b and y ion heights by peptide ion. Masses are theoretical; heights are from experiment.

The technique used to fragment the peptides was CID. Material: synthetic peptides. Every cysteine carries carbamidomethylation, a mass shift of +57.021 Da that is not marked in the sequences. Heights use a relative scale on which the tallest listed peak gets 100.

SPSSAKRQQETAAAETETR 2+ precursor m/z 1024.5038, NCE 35
```
[1873.89, 11] b18
[1776.88, 1] y16
[1772.84, 75] b17
[1643.80, 3] b16
[1618.81, 1] y14
[1542.75, 75] b15
[1490.72, 2] y13
[1413.71, 20] b14
[1342.67, 21] b13
[1334.62, 45] y12
[1271.63, 17] b12
[1206.56, 24] y11
[1200.60, 6] b11
[1099.55, 72] b10
[1078.50, 21] y10
[980.99, 9] y18++
[970.51, 17] b9
[949.46, 100] y9
[937.45, 12] b18++
[932.46, 85] y17++
[888.95, 34] y16++
[886.92, 13] b17++
[848.41, 25] y8
[845.43, 12] y15++
[842.45, 11] b8
[822.40, 4] b16++
[809.91, 12] y14++
[777.37, 25] y7
[771.88, 5] b15++
[745.86, 18] y13++
[714.39, 22] b7
[707.36, 8] b14++
[706.34, 19] y6
[671.84, 5] b13++
[636.32, 5] b12++
[635.30, 10] y5
[603.78, 1] y11++
[558.29, 5] b6
[550.28, 2] b10++
[506.26, 53] y4
[475.23, 1] y9++
[430.19, 5] b5
[405.21, 3] y3
[359.16, 1] b4
```

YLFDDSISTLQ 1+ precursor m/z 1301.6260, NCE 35
```
[1155.56, 100] b10
[1138.56, 8] y10
[1042.47, 31] b9
[1025.48, 18] y9
[941.43, 13] b8
[878.41, 5] y8
[854.39, 34] b7
[763.38, 3] y7
[741.31, 10] b6
[654.28, 19] b5
[648.36, 7] y6
[561.32, 4] y5
[539.25, 5] b4
[448.24, 5] y4
[424.22, 1] b3
```

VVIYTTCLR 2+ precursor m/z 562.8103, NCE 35
```
[1025.54, 1] y8
[950.50, 7] b8
[926.48, 100] y7
[837.42, 3] b7
[813.39, 77] y6
[677.39, 4] b6
[650.33, 44] y5
[576.34, 6] b5
[549.28, 23] y4
[513.28, 2] y8++
[475.29, 15] b4
[463.74, 56] y7++
[448.23, 14] y3
[407.20, 1] y6++
[312.23, 21] b3
[288.20, 5] y2
[275.14, 1] y4++
[199.14, 31] b2
[175.12, 2] y1
```

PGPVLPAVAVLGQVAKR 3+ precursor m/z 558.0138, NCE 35
```
[1369.82, 1] b15
[1298.78, 1] b14
[1208.75, 2] y12
[1199.71, 1] b13
[1111.69, 1] y11
[1040.66, 1] y10
[1014.63, 1] b11
[941.59, 3] y9
[901.55, 5] b10
[870.55, 3] y8
[802.48, 6] b9
[787.99, 100] y16++
[771.48, 7] y7
[759.48, 84] y15++
[749.46, 1] b16++
[731.45, 5] b8
[710.95, 21] y14++
[661.42, 35] y13++
[658.40, 15] y6
[632.38, 2] b7
[604.88, 82] y12++
[601.38, 3] y5
[520.83, 4] y10++
[473.32, 4] y4
[471.30, 4] y9++
[464.29, 17] b5
[386.25, 3] y7++
[374.25, 4] y3
[351.20, 7] b4
[303.21, 1] y2
[301.19, 1] y5++
[252.13, 2] b3
[237.16, 1] y4++
[175.12, 2] y1
[155.08, 1] b2
```